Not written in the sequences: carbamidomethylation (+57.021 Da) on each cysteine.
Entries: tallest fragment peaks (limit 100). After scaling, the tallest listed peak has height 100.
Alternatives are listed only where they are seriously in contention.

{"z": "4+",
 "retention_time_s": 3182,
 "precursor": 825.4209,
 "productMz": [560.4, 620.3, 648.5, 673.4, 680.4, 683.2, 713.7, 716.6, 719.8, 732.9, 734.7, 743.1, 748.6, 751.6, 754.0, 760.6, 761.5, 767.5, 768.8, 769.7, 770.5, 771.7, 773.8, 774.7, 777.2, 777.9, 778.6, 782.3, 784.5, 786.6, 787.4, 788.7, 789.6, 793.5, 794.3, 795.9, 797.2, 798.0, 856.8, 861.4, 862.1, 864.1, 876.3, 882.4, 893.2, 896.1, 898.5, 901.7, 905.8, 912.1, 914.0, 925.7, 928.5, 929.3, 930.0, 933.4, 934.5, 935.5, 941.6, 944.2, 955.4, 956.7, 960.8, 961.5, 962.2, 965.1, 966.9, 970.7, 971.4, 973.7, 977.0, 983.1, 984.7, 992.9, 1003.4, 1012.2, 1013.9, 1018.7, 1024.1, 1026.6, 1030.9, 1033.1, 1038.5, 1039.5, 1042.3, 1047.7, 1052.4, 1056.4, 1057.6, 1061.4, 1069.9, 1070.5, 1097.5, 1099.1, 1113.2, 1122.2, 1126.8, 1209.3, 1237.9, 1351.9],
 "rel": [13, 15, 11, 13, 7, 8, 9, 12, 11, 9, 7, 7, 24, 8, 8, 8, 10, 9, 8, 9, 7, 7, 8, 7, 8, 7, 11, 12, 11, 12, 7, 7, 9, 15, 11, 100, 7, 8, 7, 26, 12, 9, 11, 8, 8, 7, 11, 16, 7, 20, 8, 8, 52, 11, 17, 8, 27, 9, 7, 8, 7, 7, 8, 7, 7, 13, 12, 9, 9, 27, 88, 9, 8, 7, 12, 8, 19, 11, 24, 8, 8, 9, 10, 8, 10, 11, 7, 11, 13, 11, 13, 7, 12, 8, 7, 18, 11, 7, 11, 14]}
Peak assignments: y4 560.4, y5 +I 673.4, y7 +NF 934.5, y8 +I 1047.7, y15(2+) 861.4, y16(2+) +H 930.0, y17(2+) +S 973.7, y18(2+) +T 1024.1, y20(2+) +PV 1122.2, y22(2+) +SS 1209.3, y23(2+) +G 1237.9, y25(2+) +LD 1351.9, y27(3+) +PE 977.0, b8 882.4, b15(2+) 789.6, b19(2+) 984.7, b22(2+) +NGL 1126.8, y7 isotope 935.5
Best match: KIEPELDGSSPVTSHDSSTNGLINFIKQER [near certain, 99%]
Theoretical neutral mass: 3297.6477 Da
Error: +2.1 ppm
Bond coverage: 14 of 29
Protein match: Glucose-6-phosphate isomerase (GPI, Q3ZBD7)
Protein positions: 524-553
Neutral mass: 3297.654 Da
Order taken from the database: K1-E3, P4-E5, L6-D7, P11-V12, D16-T19, N20-L22, N24-F25, K27-R30

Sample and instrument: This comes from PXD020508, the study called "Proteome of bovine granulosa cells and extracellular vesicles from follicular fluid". The sample analysed here came from Bos taurus. Recorded for this sample: material: granulosa cells; setting: small antral follicles 3-6 mm; extract: SDS-PAGE 10 bands, in-gel trypsin digest. The protease used was trypsin. Instrument for these spectra: LTQ Orbitrap Velos. Fragment masses are of low resolution, good to about 0.5 m/z.